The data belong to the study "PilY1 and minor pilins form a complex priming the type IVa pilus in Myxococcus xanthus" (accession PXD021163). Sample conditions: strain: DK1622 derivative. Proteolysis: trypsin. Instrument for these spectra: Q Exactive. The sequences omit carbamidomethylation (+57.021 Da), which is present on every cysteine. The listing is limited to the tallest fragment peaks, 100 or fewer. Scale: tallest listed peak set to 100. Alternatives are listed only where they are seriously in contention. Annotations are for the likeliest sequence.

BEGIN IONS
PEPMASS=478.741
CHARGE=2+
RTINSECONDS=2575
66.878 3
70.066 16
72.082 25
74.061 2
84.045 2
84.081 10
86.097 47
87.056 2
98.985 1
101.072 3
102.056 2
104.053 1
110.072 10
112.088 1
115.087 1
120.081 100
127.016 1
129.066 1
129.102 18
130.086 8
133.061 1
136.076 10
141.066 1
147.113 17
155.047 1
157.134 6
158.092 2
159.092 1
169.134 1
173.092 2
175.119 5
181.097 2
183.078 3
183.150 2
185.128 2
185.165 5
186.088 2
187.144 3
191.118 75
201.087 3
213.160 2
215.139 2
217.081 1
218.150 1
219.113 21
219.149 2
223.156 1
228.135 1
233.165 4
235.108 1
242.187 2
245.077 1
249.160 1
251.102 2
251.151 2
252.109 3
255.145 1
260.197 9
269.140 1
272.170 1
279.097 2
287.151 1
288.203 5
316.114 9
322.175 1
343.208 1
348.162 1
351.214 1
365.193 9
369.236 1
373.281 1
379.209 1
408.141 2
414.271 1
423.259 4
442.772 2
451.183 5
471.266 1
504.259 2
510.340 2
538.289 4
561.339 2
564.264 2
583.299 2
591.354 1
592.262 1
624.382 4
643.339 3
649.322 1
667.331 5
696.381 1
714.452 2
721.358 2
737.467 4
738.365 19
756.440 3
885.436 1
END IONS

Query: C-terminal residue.
Residue: lysine (K).

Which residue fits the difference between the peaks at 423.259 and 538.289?
The gap is 115.030, which matches aspartate (D), residue mass 115.027.

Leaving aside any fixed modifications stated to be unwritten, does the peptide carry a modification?
None to report.

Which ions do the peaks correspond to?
[(147.113, "y1"), (260.197, "y2"), (423.259, "y3"), (538.289, "y4"), (667.331, "y5"), (738.365, "y6"), (885.436, "y7"), (219.113, "b2"), (129.102, "y1-H2O"), (130.086, "y1-NH3"), (242.187, "y2-H2O"), (649.322, "y5-H2O"), (191.118, "a2"), (173.092, "internal-AE-CO"), (183.078, "internal-AE-H2O"), (201.087, "internal-AE"), (217.081, "internal-ED-CO"), (245.077, "internal-ED"), (251.102, "internal-DY-CO"), (279.097, "internal-DY"), (316.114, "internal-AED"), (408.141, "internal-EDY"), (84.045, "imm. E-H2O"), (84.081, "imm. K-NH3"), (86.097, "imm. L/I"), (102.056, "imm. E"), (120.081, "imm. F"), (136.076, "imm. Y")]

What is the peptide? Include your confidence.
  AFAEDYLK (confidence 0.99)

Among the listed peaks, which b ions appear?
b2.

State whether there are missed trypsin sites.
None.

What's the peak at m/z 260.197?
m/z 260.197 is identified as y2, representing the last 2 residues (LK), charge 1+.

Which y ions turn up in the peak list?
y1, y2, y3, y4, y5, y6 and y7.